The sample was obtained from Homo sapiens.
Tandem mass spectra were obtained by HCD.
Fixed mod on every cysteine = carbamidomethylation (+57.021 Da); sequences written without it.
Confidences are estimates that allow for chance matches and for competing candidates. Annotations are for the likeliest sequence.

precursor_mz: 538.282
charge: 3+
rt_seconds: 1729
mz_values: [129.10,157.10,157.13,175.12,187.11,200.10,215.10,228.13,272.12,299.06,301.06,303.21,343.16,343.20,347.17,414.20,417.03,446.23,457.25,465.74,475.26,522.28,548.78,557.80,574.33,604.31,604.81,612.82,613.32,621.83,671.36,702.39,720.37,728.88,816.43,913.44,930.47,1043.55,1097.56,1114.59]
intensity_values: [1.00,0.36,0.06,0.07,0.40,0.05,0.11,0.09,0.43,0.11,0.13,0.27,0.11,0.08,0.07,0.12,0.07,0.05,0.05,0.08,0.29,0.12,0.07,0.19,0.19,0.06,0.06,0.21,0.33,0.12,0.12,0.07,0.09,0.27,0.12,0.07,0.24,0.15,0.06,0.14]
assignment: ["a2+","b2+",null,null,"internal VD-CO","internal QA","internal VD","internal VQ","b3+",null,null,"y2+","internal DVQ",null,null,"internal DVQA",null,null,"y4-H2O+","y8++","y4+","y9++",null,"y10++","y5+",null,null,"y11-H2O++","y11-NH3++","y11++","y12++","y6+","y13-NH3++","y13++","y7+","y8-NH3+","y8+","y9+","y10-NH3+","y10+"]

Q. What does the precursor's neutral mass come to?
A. Result 1611.824 Da; calc: (m/z − 1.00728) × 3.

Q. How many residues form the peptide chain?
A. Length: 15 residues.

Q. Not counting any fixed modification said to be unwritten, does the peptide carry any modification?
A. No.

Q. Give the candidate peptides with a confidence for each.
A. {"GVDVQALNNQVGDRK": "99%"}

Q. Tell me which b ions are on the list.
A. b2 and b3.